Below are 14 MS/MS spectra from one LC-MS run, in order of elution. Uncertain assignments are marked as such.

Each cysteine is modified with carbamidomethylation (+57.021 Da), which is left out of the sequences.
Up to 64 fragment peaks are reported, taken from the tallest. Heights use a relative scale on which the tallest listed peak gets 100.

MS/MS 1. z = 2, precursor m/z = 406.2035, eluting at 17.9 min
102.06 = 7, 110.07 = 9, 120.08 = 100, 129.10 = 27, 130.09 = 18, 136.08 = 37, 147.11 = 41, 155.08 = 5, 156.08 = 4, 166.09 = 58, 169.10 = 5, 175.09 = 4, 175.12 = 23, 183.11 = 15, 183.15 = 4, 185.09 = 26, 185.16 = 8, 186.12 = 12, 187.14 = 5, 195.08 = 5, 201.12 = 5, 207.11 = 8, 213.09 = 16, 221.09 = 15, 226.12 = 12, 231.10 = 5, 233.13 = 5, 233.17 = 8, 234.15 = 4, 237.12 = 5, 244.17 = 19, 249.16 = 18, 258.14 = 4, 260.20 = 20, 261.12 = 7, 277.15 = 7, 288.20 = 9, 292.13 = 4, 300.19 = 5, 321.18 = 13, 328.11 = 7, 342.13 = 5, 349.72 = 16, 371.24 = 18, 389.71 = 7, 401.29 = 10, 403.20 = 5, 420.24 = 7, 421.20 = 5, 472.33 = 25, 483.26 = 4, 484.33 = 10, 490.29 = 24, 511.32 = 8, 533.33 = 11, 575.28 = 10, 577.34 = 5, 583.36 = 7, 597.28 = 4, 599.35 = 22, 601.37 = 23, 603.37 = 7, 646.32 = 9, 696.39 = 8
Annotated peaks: none made
ID: unidentified
Observed mass: 810.392 Da

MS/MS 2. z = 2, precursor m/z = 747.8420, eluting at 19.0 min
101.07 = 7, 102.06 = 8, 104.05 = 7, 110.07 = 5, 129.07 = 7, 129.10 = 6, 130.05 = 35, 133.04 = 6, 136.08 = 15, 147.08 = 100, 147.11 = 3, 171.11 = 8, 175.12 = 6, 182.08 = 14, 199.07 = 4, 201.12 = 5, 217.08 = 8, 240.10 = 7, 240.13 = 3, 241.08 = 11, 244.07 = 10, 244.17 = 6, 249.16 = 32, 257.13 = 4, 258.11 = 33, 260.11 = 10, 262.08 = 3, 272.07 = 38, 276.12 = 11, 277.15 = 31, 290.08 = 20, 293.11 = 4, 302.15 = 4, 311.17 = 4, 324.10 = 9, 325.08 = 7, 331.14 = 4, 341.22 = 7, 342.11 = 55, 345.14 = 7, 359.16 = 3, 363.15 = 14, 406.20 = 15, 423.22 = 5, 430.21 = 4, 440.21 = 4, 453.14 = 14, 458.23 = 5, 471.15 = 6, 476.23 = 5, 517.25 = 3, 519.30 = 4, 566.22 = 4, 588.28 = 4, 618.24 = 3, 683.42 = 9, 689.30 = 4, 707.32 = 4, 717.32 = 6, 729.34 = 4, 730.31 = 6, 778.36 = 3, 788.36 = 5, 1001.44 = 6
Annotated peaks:
147.08  y1
276.12  y2
363.15  y3
476.23  y4
707.32  y7
778.36  y8
171.11  b2
302.15  b3
430.21  b4
517.25  b5
588.28  b6
717.32  b7
788.36  b8
129.07  y1-H2O
130.05  y1-NH3
258.11  y2-H2O
345.14  y3-H2O
458.23  y4-H2O
689.30  y7-H2O
1001.44  b11-H2O
331.14  AMQ internal
359.16  SAEA internal
101.07  immonium Q
102.06  immonium E
104.05  immonium M
ID: VAMQSAEASGSLSEQ
Confidence: 99%
Elemental formula: C59H99N17O26S
Mass error: +1.8 ppm
Observed mass: 1493.669 Da
Cleavage: one end was not made by the enzyme

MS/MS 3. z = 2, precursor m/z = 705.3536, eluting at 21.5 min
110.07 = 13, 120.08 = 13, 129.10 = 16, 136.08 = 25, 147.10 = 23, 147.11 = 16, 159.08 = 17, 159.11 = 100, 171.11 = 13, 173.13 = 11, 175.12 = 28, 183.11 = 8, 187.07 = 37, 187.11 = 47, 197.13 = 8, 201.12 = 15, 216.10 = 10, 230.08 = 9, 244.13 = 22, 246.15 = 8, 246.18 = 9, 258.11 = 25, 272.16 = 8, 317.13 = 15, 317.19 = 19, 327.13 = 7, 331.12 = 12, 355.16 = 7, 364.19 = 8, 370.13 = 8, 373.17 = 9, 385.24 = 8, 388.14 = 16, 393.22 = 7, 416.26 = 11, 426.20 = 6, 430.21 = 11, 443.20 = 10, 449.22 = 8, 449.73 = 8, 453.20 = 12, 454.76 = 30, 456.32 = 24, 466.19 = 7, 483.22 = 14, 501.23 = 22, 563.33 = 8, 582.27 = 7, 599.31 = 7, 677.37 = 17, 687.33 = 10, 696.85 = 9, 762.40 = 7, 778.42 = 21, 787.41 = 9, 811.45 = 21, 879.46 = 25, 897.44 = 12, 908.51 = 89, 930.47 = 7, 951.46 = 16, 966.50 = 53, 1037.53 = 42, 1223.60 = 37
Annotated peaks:
175.12  y1
246.15  y2
317.19  y3
416.26  y4
563.33  y5
677.37  y6
778.42  y7
879.46  y8
966.50  y9
1037.53  y10
1223.60  y12
187.11  b2
244.13  b3
373.17  b4
355.16  b4-H2O
426.20  b5-H2O
159.11  a2
159.08  AS internal
171.11  VA internal
187.07  GE internal
216.10  TN internal
258.11  GEA internal
120.08  immonium F
ID: SVGEASTTNFVAAR
Confidence: 99%
Elemental formula: C59H96N18O22
Mass error: -1.4 ppm
Observed mass: 1408.693 Da

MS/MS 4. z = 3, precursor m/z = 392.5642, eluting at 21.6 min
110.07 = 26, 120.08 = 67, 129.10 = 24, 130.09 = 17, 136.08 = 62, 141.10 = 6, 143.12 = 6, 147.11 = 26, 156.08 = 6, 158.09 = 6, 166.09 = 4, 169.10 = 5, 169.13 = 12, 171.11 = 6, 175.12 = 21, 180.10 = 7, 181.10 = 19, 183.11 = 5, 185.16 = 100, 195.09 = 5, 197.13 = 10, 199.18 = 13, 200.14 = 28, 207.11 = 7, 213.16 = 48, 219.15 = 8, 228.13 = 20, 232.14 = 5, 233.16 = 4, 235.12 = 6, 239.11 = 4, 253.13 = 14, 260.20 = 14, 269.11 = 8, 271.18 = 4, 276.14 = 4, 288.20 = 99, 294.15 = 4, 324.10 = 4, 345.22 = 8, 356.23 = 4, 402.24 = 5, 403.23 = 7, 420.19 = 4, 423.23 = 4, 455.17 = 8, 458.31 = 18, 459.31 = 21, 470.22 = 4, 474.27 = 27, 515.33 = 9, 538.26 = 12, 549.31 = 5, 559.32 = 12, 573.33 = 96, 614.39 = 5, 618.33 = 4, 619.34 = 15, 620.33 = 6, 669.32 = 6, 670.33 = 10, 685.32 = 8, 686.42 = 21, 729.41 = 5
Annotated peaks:
147.11  y1
260.20  y2
729.41  y7
197.13  b2
129.10  y1-H2O
130.09  y1-NH3
169.13  a2
110.07  immonium H
ID: PVIHPASVDLK
Confidence: 40%
Also possible: something else (60%)
Observed mass: 1174.671 Da

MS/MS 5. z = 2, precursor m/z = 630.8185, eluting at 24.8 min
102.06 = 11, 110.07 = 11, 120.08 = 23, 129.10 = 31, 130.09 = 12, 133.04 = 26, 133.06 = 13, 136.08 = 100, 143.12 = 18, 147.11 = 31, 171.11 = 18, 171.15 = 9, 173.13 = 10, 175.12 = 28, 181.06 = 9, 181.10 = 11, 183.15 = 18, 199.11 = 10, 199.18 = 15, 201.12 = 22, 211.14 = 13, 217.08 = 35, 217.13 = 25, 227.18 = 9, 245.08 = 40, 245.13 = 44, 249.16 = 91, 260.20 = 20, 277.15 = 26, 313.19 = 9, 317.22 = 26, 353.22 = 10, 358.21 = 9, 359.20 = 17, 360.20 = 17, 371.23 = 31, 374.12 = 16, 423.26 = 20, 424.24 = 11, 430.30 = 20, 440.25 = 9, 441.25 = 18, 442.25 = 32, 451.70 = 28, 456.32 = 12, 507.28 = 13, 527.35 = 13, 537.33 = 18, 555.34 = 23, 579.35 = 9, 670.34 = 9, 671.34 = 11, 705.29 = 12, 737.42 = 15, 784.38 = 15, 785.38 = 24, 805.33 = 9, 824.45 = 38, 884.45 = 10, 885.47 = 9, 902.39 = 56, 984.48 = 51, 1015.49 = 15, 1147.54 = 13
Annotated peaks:
147.11  y1
260.20  y2
423.26  y3
579.35  y5
737.42  y7
824.45  y8
984.48  y9
1147.54  y10
277.15  b2
129.10  y1-H2O
130.09  y1-NH3
360.20  y7-H2O²⁺
249.16  a2
133.04  immonium C(cam)
136.08  immonium Y
ID: IYCSSAGVYLK
Confidence: 99%
Elemental formula: C57H89N13O17S
Mass error: +0.3 ppm
Observed mass: 1259.622 Da
Cleavage: one end was not made by the enzyme

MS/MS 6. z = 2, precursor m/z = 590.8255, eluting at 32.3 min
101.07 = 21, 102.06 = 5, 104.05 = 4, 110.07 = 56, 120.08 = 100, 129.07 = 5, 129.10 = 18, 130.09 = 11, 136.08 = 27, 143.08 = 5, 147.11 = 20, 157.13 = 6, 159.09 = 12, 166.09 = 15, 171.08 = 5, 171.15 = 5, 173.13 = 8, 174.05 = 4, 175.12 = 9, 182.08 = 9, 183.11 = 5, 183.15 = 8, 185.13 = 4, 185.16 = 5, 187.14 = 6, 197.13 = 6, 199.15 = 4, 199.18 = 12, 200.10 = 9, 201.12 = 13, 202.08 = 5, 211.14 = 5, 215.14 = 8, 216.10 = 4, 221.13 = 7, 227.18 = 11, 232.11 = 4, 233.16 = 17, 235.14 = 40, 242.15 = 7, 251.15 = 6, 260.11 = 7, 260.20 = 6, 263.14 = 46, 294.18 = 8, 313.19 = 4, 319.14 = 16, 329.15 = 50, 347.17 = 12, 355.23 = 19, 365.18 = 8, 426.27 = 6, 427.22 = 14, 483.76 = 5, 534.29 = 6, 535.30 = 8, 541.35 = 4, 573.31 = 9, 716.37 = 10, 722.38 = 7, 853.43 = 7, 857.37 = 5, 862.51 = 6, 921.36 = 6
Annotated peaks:
182.08  y1
319.14  y2
716.37  y6
853.43  y7
427.22  y7²⁺
483.76  y8²⁺
534.29  y9²⁺
215.14  b2
862.51  b8
197.13  b2-H2O
187.14  a2
101.07  immonium Q
110.07  immonium H
136.08  immonium Y
ID: LTLHGLVQHY
Confidence: 80%
Also possible: something else (20%)
Observed mass: 1179.636 Da

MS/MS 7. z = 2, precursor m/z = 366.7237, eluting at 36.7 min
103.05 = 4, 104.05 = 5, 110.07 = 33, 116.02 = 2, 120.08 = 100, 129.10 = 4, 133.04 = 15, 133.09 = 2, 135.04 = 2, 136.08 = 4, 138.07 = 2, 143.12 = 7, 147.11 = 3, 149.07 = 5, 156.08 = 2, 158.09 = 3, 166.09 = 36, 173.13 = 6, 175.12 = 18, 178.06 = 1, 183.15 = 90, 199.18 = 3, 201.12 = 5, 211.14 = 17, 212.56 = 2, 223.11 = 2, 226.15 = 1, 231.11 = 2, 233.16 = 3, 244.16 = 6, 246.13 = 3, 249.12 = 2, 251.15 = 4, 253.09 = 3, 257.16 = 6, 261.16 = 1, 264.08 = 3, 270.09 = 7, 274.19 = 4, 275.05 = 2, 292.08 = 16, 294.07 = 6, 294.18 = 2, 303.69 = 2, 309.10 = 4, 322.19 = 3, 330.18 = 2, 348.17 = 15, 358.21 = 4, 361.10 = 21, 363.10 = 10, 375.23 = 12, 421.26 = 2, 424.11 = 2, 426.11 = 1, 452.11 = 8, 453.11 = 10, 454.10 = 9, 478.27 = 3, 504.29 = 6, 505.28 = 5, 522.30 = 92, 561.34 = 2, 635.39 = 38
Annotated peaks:
175.12  y1
375.23  y3
561.34  y5
158.09  y1-NH3
358.21  y3-NH3
143.12  a2
ID: LGSVSLR picked at isotope +1
Confidence: 30%
Also possible: something else (70%)
Observed mass: 731.433 Da (M+1 peak)

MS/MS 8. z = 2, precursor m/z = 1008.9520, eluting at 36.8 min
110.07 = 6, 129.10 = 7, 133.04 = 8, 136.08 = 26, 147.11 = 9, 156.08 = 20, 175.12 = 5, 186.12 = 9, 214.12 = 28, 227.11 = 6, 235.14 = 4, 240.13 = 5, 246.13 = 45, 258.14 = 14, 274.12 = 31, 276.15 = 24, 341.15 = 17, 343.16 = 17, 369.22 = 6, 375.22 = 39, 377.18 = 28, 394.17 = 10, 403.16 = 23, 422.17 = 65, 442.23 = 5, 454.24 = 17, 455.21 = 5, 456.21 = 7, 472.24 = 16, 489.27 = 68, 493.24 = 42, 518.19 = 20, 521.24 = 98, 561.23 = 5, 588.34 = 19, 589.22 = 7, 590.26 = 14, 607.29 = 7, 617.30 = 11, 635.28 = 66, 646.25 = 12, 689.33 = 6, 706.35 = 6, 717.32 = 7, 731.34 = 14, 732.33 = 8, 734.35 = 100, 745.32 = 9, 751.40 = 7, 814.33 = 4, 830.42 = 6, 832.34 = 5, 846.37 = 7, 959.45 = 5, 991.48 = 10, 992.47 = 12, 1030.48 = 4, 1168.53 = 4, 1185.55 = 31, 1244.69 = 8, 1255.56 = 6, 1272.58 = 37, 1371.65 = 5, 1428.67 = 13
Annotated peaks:
156.08  y1
227.11  y2
341.15  y3
454.24  y4
617.30  y5
731.34  y6
830.42  y7
959.45  y8
1185.55  y10
1272.58  y11
1371.65  y12
1428.67  y13
274.12  b2
403.16  b3
518.19  b4
589.22  b5
646.25  b6
745.32  b7
832.34  b8
1168.53  y10-NH3
1255.56  y11-NH3
814.33  b8-H2O
133.04  a1
246.13  a2
561.23  a5
717.32  a7
343.16  EVN internal
377.18  VNY internal
455.21  PEEV internal
110.07  immonium H
136.08  immonium Y
ID: CLEDAGVSPEEVNYINAH
Confidence: 99%
Elemental formula: C85H129N23O32S
Mass error: -0.0 ppm
Observed mass: 2015.889 Da
Cleavage: one end was not made by the enzyme

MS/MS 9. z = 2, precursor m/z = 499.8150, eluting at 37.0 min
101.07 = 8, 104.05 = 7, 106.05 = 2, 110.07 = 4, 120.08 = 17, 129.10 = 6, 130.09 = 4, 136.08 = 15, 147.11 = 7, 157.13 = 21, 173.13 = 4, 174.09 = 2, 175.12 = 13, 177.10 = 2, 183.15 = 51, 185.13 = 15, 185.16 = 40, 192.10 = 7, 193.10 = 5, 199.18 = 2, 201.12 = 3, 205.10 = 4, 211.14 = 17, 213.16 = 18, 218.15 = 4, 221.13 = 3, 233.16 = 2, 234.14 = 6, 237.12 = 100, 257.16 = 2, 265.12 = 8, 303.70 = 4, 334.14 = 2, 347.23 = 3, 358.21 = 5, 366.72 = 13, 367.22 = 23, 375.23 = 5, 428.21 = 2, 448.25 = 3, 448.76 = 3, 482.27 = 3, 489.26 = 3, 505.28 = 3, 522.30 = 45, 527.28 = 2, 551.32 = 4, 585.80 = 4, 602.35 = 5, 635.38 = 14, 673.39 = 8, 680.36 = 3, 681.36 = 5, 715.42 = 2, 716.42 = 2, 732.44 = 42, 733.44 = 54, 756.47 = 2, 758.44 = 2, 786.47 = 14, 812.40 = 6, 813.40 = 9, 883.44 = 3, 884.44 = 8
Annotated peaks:
147.11  y1
489.26  y4
602.35  y5
673.39  y6
786.47  y7
213.16  b2
129.10  y1-H2O
130.09  y1-NH3
185.16  a2
101.07  immonium Q
ID: LVLALDQVK
Confidence: 85%
Also possible: something else (15%)
Elemental formula: C46H83N11O13
Mass error: -1.7 ppm
Observed mass: 997.615 Da
Cleavage: one end was not made by the enzyme

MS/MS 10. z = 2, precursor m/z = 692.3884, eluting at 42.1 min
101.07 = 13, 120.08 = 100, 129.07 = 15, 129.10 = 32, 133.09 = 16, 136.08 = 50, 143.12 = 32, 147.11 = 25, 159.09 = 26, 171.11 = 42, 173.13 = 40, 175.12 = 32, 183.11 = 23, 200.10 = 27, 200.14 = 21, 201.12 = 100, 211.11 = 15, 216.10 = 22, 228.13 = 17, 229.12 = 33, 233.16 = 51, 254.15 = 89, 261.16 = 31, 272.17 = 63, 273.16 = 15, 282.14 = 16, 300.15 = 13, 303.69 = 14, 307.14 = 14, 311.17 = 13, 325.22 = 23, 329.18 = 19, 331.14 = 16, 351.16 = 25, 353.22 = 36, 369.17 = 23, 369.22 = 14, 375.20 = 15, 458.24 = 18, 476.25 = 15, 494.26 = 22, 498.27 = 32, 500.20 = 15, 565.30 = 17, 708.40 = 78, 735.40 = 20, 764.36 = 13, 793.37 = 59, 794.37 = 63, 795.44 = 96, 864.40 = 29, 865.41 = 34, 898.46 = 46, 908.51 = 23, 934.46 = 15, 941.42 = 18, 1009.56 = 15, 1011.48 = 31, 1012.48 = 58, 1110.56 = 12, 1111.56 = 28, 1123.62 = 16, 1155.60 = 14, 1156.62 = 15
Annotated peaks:
175.12  y1
498.27  y4
708.40  y6
795.44  y7
908.51  y8
1009.56  y9
1123.62  y10
261.16  b2
375.20  b3
476.25  b4
458.24  b4-H2O
233.16  a2
311.17  LNT-H2O internal
329.18  LNT internal
120.08  immonium F
ID: FLNTLSPIPEPR
Confidence: 99%
Elemental formula: C64H102N16O18
Mass error: +4.7 ppm
Observed mass: 1382.762 Da
Cleavage: one end was not made by the enzyme

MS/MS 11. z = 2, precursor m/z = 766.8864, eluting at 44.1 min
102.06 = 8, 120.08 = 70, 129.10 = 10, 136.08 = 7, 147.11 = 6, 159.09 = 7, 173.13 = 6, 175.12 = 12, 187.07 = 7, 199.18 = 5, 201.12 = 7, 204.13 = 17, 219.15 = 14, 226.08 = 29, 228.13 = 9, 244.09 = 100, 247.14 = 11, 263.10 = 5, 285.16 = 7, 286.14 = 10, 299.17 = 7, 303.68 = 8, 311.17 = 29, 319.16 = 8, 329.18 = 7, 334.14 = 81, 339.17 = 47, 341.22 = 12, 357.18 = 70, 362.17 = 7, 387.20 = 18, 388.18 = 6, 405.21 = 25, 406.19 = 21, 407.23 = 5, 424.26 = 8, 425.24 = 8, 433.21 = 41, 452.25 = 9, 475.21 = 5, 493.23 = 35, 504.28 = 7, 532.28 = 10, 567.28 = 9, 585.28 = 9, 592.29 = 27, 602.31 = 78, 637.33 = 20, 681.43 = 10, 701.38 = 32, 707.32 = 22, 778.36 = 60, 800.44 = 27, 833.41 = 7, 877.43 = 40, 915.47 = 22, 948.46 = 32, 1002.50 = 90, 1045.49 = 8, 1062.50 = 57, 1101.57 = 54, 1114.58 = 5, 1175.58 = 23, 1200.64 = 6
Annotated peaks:
147.11  y1
204.13  y2
319.16  y3
406.19  y4
493.23  y5
592.29  y6
707.32  y7
778.36  y8
877.43  y9
948.46  y10
1062.50  y11
1175.58  y12
244.09  b2
357.18  b3
129.10  y1-H2O
388.18  y4-H2O
475.21  y5-H2O
226.08  b2-H2O
339.17  b3-H2O
452.25  b4-H2O
567.28  b5-NH3
637.33  b6-H2O
102.06  a1
329.18  a3
187.07  AD internal
228.13  NL internal
285.16  NAV internal
286.14  VAD internal
299.17  LNA internal
341.22  NLL internal
ID: ENLLNAVADVSSDGK picked at isotope +1
Confidence: 99%
Elemental formula: C63H106N18O26
Observed mass: 1531.758 Da (M+1 peak)

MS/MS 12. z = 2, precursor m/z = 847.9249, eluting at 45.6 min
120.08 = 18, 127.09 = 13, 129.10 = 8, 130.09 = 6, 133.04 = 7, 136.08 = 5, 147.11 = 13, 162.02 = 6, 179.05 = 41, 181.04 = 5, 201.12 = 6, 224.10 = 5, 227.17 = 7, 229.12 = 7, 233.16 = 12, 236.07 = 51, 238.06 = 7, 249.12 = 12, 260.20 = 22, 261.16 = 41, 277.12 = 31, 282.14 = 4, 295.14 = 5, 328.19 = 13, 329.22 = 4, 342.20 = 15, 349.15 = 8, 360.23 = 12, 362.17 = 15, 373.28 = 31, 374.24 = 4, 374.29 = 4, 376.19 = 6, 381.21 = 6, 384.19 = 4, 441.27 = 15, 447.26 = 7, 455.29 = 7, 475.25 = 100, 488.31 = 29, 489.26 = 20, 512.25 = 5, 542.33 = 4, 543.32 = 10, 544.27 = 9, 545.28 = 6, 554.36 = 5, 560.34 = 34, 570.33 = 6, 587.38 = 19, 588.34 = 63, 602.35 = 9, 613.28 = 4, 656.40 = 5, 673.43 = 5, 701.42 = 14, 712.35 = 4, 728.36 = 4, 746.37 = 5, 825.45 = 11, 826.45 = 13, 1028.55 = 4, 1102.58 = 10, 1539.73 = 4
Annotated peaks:
147.11  y1
1102.58  y10
277.12  b2
376.19  b3
129.10  y1-H2O
130.09  y1-NH3
249.12  a2
120.08  immonium F
ID: FEVTDPASEEVVLMK picked at isotope +1
Confidence: 30%
Also possible: something else (70%)
Observed mass: 1693.835 Da (M+1 peak)

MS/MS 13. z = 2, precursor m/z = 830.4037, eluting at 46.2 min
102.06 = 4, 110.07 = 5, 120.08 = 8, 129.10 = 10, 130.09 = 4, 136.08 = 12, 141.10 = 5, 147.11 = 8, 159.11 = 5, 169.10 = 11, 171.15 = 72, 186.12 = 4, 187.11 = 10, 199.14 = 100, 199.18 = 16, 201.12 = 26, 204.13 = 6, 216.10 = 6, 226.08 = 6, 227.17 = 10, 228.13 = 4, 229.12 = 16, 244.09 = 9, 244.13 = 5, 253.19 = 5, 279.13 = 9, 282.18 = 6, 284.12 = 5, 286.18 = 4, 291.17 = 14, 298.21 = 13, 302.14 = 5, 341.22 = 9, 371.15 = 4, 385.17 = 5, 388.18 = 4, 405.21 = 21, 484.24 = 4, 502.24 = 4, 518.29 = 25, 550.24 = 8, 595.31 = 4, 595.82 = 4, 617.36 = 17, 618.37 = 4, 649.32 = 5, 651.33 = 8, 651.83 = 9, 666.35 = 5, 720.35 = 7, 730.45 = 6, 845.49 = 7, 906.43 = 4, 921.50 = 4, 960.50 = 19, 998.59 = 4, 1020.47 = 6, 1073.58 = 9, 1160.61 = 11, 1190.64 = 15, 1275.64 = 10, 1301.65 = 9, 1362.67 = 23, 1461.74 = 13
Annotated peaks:
147.11  y1
550.24  y5
649.32  y6
720.35  y7
906.43  y8
1020.47  y9
1301.65  y12
651.33  y12²⁺
229.12  b2
129.10  y1-H2O
130.09  y1-NH3
244.13  y2-H2O
201.12  a2
102.06  immonium E
651.83  y12²⁺ isotope
ID: DLEPALNWAVSNSDK picked at isotope +1
Confidence: 98%
Elemental formula: C72H111N19O26
Source protein: Protein RMD5 homolog (RMD5, Q9T075)
Observed mass: 1658.793 Da (M+1 peak)

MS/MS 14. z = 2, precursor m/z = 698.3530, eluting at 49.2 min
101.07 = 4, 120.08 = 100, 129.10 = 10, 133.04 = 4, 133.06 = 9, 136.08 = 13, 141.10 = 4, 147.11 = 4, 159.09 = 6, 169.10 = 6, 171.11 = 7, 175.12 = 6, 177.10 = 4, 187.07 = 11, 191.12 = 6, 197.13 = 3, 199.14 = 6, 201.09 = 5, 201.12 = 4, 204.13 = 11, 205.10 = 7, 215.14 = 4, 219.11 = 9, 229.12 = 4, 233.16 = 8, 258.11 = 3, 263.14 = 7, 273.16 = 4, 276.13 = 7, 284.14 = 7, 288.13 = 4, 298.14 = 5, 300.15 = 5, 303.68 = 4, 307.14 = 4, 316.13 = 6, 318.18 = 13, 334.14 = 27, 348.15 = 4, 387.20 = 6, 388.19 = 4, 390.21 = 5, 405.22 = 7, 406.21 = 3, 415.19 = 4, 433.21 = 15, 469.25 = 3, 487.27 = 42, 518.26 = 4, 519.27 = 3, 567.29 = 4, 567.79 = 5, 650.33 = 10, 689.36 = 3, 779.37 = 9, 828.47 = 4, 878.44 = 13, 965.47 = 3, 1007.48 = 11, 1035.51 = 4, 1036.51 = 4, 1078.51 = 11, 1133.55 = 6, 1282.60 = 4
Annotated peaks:
147.11  y1
204.13  y2
390.21  y3
487.27  y4
650.33  y5
779.37  y6
878.44  y7
1007.48  y8
1078.51  y9
1282.60  y11
171.11  b2
318.18  b3
518.26  b5
129.10  y1-H2O
469.25  y4-H2O
177.10  GF-CO internal
191.12  FA-CO internal
201.09  AE internal
201.12  EV-CO internal
205.10  GF internal
219.11  FA internal
229.12  EV internal
276.13  GFA internal
284.14  PW internal
300.15  AEV internal
348.15  FAE internal
120.08  immonium F
136.08  immonium Y
159.09  immonium W
ID: LGFAEVEYPWGK
Confidence: 99%
Elemental formula: C68H94N14O18
Mass error: +3.1 ppm
Observed mass: 1394.691 Da

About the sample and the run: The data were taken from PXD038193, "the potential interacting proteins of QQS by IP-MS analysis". Origin (species): Arabidopsis thaliana. Anthers at flower stages 12-15 were collected; proteins were immunoprecipitated via the FLAG or GFP tag and analysed by LC-MS/MS on an LTQ instrument. The sample: material: anthers; time: flower stage 12-15; genotype: QQS overexpression (35S:QQS-Flag); extract: anti-FLAG immunoprecipitation. For digestion, trypsin was used. Measured on LTQ (HCD).